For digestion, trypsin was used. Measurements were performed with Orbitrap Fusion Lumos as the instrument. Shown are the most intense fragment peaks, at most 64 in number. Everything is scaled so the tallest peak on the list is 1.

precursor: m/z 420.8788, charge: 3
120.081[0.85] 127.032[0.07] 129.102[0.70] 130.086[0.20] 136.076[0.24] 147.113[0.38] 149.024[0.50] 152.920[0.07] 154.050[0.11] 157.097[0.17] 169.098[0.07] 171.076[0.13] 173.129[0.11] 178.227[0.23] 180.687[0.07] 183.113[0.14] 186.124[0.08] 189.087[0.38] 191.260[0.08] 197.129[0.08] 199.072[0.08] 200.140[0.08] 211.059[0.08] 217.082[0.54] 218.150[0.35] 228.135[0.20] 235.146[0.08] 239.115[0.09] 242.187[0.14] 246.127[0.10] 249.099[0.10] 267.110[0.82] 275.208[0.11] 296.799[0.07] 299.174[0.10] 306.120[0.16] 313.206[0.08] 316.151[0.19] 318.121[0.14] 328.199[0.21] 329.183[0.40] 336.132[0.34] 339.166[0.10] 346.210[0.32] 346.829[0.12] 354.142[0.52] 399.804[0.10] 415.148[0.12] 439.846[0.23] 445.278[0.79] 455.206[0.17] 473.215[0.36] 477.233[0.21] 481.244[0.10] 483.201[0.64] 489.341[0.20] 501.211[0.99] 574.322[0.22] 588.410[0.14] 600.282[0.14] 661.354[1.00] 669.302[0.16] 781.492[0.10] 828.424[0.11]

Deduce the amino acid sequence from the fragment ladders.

From precursor m/z 420.8788 and charge 3+, the neutral mass comes to 1259.615 Da.

y ladder (C-terminus first), start = water + proton (19.018):
y1 147.113: +128.095 = K
y2 218.150: +71.037 = A
y3 346.210: +128.060 = Q
y4 445.278: +99.068 = V
y5 574.322: +129.044 = E
y6 661.354: +87.032 = S
Intact peptide (MH+) less the final y ion: 599.27 = an unassigned stretch

Series: b; read from: N-terminus; start: a proton (1.007):
b2 267.110: +266.103 = a gap (could be E + H, in either order)
b3 354.142: +87.032 = S
b4 501.211: +147.069 = F
b5 600.282: +99.071 = V

These singly charged ions give only part of the sequence: <gap 266.103>SFVSEVQAK.

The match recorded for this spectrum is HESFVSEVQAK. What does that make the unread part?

HE accounts for the 266.103 gap (calc. 266.102).
Total: 1259.615 Da calculated, 1259.615 Da from the precursor.

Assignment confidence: 0.99
Ions assigned:
147.113	y1+ +K
218.150	y2+ +A
346.210	y3+ +Q
445.278	y4+ +V
574.322	y5+ +E
661.354	y6+ +S
267.110	b2+ +HE
354.142	b3+ +S
501.211	b4+ +F
600.282	b5+ +V
129.102	y1-H2O+
130.086	y1-NH3+
200.140	y2-H2O+
328.199	y3-H2O+
329.183	y3-NH3+
249.099	b2-H2O+
336.132	b3-H2O+
483.201	b4-H2O+
669.302	b6-H2O+
239.115	a2+
473.215	a4+
189.087	int ES-CO
199.072	int ES-H2O
217.082	int ES
228.135	int VQ
299.174	int VQA
316.151	int VSE
120.081	imm(F)